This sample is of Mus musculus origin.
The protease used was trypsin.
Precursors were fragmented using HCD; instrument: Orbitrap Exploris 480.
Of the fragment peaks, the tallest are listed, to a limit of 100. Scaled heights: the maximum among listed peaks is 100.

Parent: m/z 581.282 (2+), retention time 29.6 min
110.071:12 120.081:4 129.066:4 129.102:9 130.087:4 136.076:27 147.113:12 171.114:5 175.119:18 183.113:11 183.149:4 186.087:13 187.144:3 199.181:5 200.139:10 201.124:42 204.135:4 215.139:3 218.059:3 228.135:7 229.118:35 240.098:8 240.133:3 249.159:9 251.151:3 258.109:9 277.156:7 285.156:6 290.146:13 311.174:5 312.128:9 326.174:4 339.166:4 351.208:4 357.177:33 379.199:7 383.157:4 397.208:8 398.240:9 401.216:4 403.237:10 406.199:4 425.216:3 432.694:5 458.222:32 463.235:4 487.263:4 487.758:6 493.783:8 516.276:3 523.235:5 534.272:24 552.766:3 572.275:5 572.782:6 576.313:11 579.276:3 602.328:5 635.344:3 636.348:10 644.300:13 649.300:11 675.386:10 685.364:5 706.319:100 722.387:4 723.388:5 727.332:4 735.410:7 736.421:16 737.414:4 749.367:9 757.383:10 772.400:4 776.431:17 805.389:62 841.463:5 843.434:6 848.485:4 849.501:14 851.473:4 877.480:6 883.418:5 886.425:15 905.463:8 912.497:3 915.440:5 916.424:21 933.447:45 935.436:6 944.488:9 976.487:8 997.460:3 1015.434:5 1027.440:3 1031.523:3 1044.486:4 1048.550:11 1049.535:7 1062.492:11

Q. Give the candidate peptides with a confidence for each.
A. VEQVGDMIDR
Assignment confidence: almost certain, 99%

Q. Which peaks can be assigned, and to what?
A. y1 175.119, int QV-CO 200.139, a2 201.124, int QV 228.135, b2 229.118, int EQ-H2O 240.098, int EQ 258.109, y2 290.146, b3-H2O 339.166, b3 357.177, y8-H2O++ 458.222, y9-NH3++ 523.235, y4 534.272, p-H2O++ 572.275, p-H2O++ isotope 572.782, y5 649.300, y6 706.319, y7 805.389, y8-H2O 915.440, y8-NH3 916.424, y8 933.447, y9-H2O 1044.486, y9 1062.492
Looks chimeric with: LGNTTVIC(cam)GVK (2+, m/z 581.32): y1 147.113, b2 171.114, b3 285.156, y4 463.235, y6 675.386, y7 776.431, y8 877.480, y10 1048.550